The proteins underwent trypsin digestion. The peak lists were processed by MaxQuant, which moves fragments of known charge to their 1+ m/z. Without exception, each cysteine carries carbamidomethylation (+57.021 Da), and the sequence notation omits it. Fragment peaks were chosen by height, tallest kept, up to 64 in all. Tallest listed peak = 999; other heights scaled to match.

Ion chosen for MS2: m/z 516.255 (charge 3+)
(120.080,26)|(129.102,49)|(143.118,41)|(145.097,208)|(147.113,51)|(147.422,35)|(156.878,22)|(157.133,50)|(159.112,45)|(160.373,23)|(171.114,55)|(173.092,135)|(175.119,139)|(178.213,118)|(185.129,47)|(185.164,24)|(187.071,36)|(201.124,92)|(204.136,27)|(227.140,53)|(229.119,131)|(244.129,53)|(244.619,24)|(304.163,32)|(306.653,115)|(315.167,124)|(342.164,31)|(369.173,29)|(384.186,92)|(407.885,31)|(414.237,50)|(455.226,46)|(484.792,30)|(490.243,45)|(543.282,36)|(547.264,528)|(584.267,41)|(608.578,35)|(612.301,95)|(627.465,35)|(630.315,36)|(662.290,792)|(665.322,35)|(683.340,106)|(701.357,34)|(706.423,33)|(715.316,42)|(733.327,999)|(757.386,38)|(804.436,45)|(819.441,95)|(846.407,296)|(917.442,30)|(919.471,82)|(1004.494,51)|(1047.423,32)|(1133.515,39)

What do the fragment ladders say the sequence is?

Precursor: m/z 516.255; charge: 3+; neutral mass: 1545.743 Da.

y series, C-terminal residue first, counted from water plus a proton (19.018):
y1 175.119: +156.101 = R
y2 304.163: +129.044 = E
y3 490.243: +186.080 = W
y4 547.264: +57.021 = G
y5 662.290: +115.026 = D
y6 733.327: +71.037 = A
y7 846.407: +113.080 = L/I
y8 917.442: +71.035 = A
y9 1004.494: +87.052 = S
End of the y ladder to MH+: 542.26 = a stretch that the mass alone does not identify

b series, read from the N-terminus, beginning at a proton (1.007):
b2 173.092: +172.085 = possibly A + T (order not shown)
b3 244.129: +71.037 = A
b4 315.167: +71.038 = A
b5 414.237: +99.070 = V
b6 543.282: +129.045 = E
b7 630.315: +87.033 = S
b8 701.357: +71.042 = A

From these steps alone: (172.085 Da)AAVESALADGWER. Mass does not tell L from I, so L stands for either.

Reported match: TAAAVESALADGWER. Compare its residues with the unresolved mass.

Gap 172.085 -> TA (172.085)
Its calculated mass is 1545.742 Da, and the precursor gives 1545.743.

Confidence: 99%
Ions assigned: y1 175.119, y2 304.163, y3 490.243, y4 547.264, y5 662.290, y6 733.327, y7 846.407, y8 917.442, y9 1004.494, y10 1133.515, b2 173.092, b3 244.129, b4 315.167, b5 414.237, b6 543.282, b7 630.315, b8 701.357, y6-18 715.316, b7-18 612.301, b8-18 683.340, a2 145.097, internal AV-28 143.118, internal AL-28 157.133, internal AV 171.114, internal AL 185.129, internal AD 187.071, internal VE-28 201.124, internal VE 229.119